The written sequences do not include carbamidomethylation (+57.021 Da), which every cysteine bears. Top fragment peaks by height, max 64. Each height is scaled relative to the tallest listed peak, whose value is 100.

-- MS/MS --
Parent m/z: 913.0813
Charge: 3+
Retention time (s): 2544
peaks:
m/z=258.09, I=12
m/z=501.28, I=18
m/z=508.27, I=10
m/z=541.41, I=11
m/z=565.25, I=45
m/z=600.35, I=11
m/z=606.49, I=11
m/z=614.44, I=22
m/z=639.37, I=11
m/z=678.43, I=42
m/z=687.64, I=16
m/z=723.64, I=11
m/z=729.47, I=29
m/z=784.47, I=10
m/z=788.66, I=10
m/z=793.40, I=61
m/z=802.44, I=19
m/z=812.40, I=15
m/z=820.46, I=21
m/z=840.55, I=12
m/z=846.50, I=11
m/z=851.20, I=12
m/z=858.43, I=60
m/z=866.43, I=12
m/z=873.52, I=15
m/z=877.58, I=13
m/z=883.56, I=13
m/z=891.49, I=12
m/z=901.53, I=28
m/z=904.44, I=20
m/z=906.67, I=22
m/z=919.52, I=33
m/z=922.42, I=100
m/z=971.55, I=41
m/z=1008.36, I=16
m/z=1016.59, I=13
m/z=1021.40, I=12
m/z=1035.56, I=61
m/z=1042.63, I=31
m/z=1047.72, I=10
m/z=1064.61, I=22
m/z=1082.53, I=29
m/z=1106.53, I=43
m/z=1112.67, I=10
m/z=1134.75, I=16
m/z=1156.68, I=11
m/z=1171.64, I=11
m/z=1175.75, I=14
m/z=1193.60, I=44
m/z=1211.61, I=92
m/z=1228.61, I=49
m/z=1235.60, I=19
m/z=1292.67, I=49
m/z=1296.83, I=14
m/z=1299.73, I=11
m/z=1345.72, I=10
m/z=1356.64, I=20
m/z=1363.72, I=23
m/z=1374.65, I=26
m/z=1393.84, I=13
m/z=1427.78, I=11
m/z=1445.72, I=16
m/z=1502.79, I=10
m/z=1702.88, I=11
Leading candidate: LGTDGGVGYVYEYAGEAIEDLGM[Oxidation]EGR (99%)
PTMs: oxidation on M23
Molecular formula: C118H177N29O44S
Theoretical neutral mass: 2736.2225 Da
Precursor error: -0.2 ppm
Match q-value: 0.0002
Stretches of unproven order: L1-G6, G8-Y9, M23-R26
Fragment matches:
508.27: y4
565.25: y5 +G
678.43: y6 +L
793.40: y7 +D
922.42: y8 +E
1035.56: y9 +I
1106.53: y10 +A
1235.60: y11 +E
1292.67: y12 +G
1363.72: y13 +A
501.28: b6
600.35: b7 +V
820.46: b9 +GY
919.52: b10 +V
1082.53: b11 +Y
1211.61: b12 +E
606.49: b12++
1374.65: b13 +Y
1445.72: b14 +A
723.64: b14++
1502.79: b15 +G
1702.88: b17 +EA
904.44: y8-H2O
639.37: b8-H2O
802.44: b9-H2O
901.53: b10-H2O
1064.61: b11-H2O
1193.60: b12-H2O
1356.64: b13-H2O
891.49: a10

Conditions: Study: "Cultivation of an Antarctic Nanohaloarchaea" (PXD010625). Conditions of this sample: run type: fraction series; organism: Candidatus Nanohaloarchaeum antarcticus with Halorubrum lacusprofundi (enrichment co-culture); material: cells (whole cell protein extract); extract: SDS-PAGE gel slice, in-gel trypsin digest; fraction: gel slice 52-95 kDa. Enzyme: trypsin. These spectra were measured on Orbitrap Fusion Lumos. Fragments were measured at unit resolution, so match them within 0.5 m/z.